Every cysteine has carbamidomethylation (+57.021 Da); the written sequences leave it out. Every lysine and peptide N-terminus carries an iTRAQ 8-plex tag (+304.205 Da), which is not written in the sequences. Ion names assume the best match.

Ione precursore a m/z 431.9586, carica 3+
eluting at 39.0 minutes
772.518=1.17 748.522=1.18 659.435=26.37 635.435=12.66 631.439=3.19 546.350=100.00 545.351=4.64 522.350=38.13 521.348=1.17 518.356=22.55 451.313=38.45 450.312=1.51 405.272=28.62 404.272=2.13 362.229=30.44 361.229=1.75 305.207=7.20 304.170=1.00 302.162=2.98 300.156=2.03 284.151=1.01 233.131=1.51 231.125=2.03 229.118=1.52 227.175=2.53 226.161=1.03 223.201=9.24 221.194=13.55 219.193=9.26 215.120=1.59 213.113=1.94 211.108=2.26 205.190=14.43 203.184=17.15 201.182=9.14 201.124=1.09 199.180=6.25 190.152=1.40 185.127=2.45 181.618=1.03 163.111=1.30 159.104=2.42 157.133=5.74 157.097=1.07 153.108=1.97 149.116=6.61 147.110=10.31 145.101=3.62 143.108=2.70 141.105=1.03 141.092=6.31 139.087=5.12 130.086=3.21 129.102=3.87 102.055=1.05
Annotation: 157.133 = internal AI-CO | 185.127 = internal AI | 199.180 = internal II-CO | 226.161 = y1++ | 227.175 = internal II | 305.207 = intact tag | 362.229 = b1 | 405.272 = a2 | 451.313 = y1 | 518.356 = a3 | 522.350 = y2 | 546.350 = b3 | 631.439 = a4 | 635.435 = y3 | 659.435 = b4 | 748.522 = y4 | 772.518 = b5
Likeliest peptide: GAIILAK
ID confidence: good, 90%
Molecular formula: C46[13C]14H108N14[15N]2O14
Monoisotopic mass: 1292.8641 Da
Precursor mass error: -7.8 ppm
Share of listed intensity explained: 68%
Bonds covered: 5 of 6
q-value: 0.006
Measured neutral mass: 1292.854 Da
Residues whose order the peaks leave open: A2-I3

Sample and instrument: The sample analysed here came from Capra hircus. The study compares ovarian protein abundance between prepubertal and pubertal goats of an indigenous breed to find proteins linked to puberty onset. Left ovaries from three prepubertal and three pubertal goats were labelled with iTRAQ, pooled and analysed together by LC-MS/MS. Sample conditions: strain: Anhui white goat; material: ovary; itraq mix: prepubertal and pubertal ovaries. Digestion: trypsin. Tandem mass spectra were obtained on Q Exactive HF.